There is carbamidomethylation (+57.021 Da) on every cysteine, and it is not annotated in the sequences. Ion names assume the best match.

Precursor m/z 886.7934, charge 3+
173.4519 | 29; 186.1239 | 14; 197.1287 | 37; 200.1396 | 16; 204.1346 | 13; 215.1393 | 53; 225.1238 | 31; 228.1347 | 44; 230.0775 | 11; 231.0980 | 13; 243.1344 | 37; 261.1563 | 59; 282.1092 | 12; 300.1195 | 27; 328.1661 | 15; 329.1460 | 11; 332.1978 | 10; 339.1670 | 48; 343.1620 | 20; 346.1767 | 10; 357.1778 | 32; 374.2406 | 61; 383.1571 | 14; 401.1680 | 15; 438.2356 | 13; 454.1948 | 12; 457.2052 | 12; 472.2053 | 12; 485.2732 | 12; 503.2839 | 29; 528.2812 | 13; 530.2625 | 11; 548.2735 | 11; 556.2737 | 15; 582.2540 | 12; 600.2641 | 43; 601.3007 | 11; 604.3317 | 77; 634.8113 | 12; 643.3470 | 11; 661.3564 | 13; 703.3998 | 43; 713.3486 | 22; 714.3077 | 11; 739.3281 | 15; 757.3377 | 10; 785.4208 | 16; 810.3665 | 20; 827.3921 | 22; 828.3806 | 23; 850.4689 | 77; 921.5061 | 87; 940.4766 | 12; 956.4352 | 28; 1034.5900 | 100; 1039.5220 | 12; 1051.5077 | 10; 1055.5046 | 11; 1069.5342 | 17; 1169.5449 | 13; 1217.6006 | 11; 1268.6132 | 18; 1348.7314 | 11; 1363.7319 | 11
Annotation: 1034.5900 y10, 921.5061 y9, 604.3317 y6, 850.4689 y8, 374.2406 y4, 261.1563 y3, 215.1393 a2, 339.1670 b3-H2O, 228.1347 int. LN, 703.3998 y7, 600.2641 int. PSDTAQ, 243.1344 b2, 357.1778 b3, 225.1238 b2-H2O, 503.2839 y5, 956.4352 b9, 300.1195 int. PSD, 828.3806 b8, 343.1620 int. NLD, 810.3665 b8-H2O, 200.1396 int. LN-CO, 739.3281 b7-H2O, 401.1680 int. PSDT, 186.1239 y2-H2O, 204.1346 y2, 231.0980 int. TE, 457.2052 int. NLDN, 485.2732 y5-H2O, 472.2053 int. PSDTA, 282.1092 int. PSD-H2O, 230.0775 int. DN, 329.1460 int. DNV, 757.3377 b7, 1051.5077 b10-H2O, 332.1978 int. LAF
Rank 1: ELNPSDTAQINLDNVLAFVTEIGGK
Confidence: near certain, 99%
Other contenders: -
Calculated monoisotopic mass: 2657.3548 Da
Precursor error: +1.3 ppm
Share of listed intensity explained: 72%
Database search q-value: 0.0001
Protein match: Phosphoenolpyruvate-protein phosphotransferase (ptsP, D5RFR8)
Residues: 165-189
Taxon: Fusobacterium nucleatum
Precursor neutral mass: 2657.358 Da

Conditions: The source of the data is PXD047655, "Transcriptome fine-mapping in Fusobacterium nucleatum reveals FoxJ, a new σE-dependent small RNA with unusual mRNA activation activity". The sample originates from Fusobacterium nucleatum subsp. nucleatum ATCC 23726. Digested with trypsin. Mass spectrometer Orbitrap Fusion, fragmentation HCD.